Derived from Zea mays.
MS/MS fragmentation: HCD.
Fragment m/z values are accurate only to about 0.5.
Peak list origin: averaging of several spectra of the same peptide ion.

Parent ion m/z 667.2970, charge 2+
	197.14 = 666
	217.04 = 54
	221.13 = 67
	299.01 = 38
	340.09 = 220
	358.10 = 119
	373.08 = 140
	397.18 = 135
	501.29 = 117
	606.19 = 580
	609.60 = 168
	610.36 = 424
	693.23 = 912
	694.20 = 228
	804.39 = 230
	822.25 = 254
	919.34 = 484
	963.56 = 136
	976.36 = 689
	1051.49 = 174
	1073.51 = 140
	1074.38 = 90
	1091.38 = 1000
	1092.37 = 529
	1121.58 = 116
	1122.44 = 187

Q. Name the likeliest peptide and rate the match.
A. EIDGPESSETNR
Probability: 99%
Other possibilities: none

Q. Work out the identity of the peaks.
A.
mz,ion
606.19,y(5)
693.23,y(6)
822.25,y(7)
919.34,y(8)
976.36,y(9)
1091.38,y(10)
358.10,b(3)
373.08,y(3)-NH3
340.09,b(3)-H2O
397.18,b(4)-H2O
694.20,y(6) 13C
1092.37,y(10) 13C

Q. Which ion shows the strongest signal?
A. That peak, m/z 1091.38, is y(10): the last 10 residues (DGPESSETNR), charge 1+.

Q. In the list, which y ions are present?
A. y5, y6, y7, y8, y9 and y10.

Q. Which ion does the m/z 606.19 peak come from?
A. The peak at m/z 606.19 is y(5): the last 5 residues (SETNR), charge 1+.